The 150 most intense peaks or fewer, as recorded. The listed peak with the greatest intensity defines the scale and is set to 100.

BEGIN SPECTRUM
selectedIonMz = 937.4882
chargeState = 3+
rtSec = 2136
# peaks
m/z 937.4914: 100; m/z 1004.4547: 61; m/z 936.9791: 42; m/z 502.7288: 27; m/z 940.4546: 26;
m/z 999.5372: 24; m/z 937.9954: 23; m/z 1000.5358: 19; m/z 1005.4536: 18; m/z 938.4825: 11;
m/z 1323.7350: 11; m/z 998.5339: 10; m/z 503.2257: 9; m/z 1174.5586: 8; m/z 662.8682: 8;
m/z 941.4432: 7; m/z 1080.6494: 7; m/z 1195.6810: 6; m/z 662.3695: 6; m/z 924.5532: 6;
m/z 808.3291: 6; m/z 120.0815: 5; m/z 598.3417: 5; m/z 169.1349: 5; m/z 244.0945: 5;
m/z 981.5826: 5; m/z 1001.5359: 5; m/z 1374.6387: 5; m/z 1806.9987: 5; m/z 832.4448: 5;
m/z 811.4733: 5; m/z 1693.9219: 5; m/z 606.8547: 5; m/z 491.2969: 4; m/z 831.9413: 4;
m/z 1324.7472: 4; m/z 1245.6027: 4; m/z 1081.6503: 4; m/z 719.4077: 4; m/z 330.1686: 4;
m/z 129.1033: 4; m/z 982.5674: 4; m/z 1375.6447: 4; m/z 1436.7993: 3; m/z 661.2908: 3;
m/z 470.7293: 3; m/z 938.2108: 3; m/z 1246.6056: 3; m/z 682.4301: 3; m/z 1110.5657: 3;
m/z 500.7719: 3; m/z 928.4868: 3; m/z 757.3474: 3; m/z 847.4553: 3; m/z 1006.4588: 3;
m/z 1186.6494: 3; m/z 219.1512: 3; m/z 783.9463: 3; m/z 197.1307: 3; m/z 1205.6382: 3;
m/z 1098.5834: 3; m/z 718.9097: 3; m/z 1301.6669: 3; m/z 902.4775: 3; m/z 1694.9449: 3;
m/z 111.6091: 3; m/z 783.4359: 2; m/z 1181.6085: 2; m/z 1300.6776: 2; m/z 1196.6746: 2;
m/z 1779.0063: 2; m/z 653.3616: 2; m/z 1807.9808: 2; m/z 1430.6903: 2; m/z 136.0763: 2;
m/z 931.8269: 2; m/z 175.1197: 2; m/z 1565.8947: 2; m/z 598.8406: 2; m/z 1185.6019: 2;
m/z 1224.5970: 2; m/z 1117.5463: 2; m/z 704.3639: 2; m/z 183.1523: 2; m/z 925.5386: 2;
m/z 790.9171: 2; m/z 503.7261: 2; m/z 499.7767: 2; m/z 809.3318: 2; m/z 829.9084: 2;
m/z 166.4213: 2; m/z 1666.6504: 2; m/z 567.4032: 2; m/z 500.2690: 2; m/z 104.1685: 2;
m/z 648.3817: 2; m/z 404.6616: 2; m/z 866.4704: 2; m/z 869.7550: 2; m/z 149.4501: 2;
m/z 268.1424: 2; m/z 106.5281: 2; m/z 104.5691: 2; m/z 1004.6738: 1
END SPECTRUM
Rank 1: IARLLDELGVDQIEAGIPVM[Oxidation]GGDEQR (prob. 99%)
PTMs: oxidation on M20
Formula: C119H200N34O42S
Monoisotopic mass: 2809.4280 Da
Precursor error: +5.2 ppm
Backbone bonds with an ion: 16 of 25
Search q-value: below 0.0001
Source protein: 2-isopropylmalate synthase 2 (DEACI_2848, A0A8S0VXX2)
Residues: 65-90
Residues whose order the peaks leave open: I1-L5, P18-V19, G21-Q25
Annotated peaks:
169.13 internal-PV-CO
175.12 y1
197.13 internal-PV
219.15 b4-NH3(2+)
244.09 internal-DQ
470.73 y9-CH4SO(2+)
491.30 b9(2+)
502.73 y9(2+)
503.23 y9(2+)+i
503.73 y9(2+)+2i
567.40 b5
598.34 b11(2+)
598.84 b11(2+)+i
653.36 b12-H2O(2+)
661.29 y6
662.37 b12(2+)
662.87 b12(2+)+i
682.43 b6
718.91 b13(2+)
719.41 b13(2+)+i
783.44 b14(2+)
808.33 y7
809.33 y7+i
811.47 b7
847.46 b16(2+)
924.55 b8
931.83 p-NH3(3+)
937.49 p(3+)
940.45 y9-CH4SO
981.58 b9
1004.45 y9
1005.45 y9+i
1006.46 y9+2i
1080.65 b10
1081.65 b10+i
1110.57 y11-CH4SO
1117.55 y10
1174.56 y11
1181.61 b23-NH3(2+)
1195.68 b11
1196.67 b11+i
1245.60 y12
1246.61 y12+i
1323.74 b12
1324.75 b12+i
1374.64 y13
1375.64 y13+i
1436.80 b13
1693.92 b16
1779.01 a17
1807.00 b17

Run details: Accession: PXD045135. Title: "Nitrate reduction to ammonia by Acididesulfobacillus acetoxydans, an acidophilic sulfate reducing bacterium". Sample from Acididesulfobacillus acetoxydans. Peptides were produced with trypsin as the protease. Setup: Orbitrap Exploris 480, HCD.